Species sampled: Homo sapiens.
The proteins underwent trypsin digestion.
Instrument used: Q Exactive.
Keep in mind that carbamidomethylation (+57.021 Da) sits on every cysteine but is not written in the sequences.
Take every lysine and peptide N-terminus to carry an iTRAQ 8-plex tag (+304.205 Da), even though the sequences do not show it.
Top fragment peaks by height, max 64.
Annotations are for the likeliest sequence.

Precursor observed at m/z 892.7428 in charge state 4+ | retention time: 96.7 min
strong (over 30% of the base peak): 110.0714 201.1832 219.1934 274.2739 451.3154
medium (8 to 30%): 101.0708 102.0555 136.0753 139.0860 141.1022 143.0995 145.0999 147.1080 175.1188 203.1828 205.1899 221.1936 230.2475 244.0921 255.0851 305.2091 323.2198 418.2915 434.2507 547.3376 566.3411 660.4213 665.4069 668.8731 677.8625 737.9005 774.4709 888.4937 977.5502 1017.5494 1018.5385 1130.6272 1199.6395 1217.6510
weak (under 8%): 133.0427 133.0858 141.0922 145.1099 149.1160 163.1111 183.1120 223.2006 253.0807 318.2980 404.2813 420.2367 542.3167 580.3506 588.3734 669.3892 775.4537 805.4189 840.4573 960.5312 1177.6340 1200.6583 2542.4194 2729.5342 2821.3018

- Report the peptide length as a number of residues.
  Its length is 22 residues.

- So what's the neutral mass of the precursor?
  Taking the proton mass 1.00728 off the m/z and then multiplying by 4 gives 3566.942 Da.

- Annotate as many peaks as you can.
  101.0708 [imm Q] | 102.0555 [imm E] | 110.0714 [imm H] | 305.2091 [intact tag] | 434.2507 [b1] | 451.3154 [y1] | 547.3376 [b2] | 566.3411 [y2] | 660.4213 [b3] | 665.4069 [y3] | 668.8731 [b9-H2O++] | 677.8625 [b9++] | 774.4709 [b4] | 888.4937 [b5] | 977.5502 [y11++] | 1017.5494 [b6] | 1130.6272 [b7] | 1199.6395 [b8-H2O] | 1200.6583 [b8-NH3] | 1217.6510 [b8]

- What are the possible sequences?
  1. ELINNELSHFLEEIKEQEVVDK: high

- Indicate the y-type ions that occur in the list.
  y1, y2, y3 and y11.

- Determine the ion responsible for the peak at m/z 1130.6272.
  m/z 1130.6272 = b7; the first 7 residues (ELINNEL), charge 1+.